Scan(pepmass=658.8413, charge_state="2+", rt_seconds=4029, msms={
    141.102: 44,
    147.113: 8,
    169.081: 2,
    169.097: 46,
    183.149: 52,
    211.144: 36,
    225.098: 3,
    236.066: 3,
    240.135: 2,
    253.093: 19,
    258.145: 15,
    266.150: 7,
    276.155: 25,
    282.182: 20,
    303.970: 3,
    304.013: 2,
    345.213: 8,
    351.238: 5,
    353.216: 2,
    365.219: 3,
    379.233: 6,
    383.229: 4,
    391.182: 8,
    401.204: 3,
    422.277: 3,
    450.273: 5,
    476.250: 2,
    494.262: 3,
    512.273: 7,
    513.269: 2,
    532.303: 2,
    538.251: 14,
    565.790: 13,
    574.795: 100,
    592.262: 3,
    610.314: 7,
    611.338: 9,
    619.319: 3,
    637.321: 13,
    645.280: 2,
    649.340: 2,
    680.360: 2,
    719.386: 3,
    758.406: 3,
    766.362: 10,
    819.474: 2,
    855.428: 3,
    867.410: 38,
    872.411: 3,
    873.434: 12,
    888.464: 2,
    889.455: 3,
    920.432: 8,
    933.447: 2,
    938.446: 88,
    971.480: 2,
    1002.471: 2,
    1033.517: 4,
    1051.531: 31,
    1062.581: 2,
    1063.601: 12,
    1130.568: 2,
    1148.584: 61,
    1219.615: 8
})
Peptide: PAPLATEVFDEK [confident, 99%]
Elemental formula: C60H93N13O20
Intensity explained: 86%
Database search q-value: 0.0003
Taxon: Bos taurus
Stretches of unproven order: none
Interpreted peaks: 141.10 a2; 147.11 y1; 169.10 b2; 183.15 internal-PL-CO; 211.14 internal-PL; 258.15 y2-H2O; 266.15 b3; 276.16 y2; 282.18 internal-APL; 351.24 a4; 353.22 internal-APLA; 379.23 b4; 383.23 internal-PLAT; 391.18 y3; 401.20 internal-ATEV; 422.28 a5; 450.27 b5; 512.27 internal-PLATE; 538.25 y4; 565.79 y10-H2O^2; 574.80 y10^2; 610.31 y11^2; 611.34 internal-PLATEV; 637.32 y5; 680.36 b7; 766.36 y6; 867.41 y7; 920.43 y8-H2O; 938.45 y8; 1033.52 y9-H2O; 1051.53 y9; 1130.57 y10-H2O; 1148.58 y10; 1219.62 y11

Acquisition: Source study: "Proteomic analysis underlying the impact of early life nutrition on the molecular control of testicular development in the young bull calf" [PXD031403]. The sample comes from Bos taurus. Sample details: material: testes parenchyma. Proteolysis: trypsin. MS2 spectra: HCD, acquired on Q Exactive.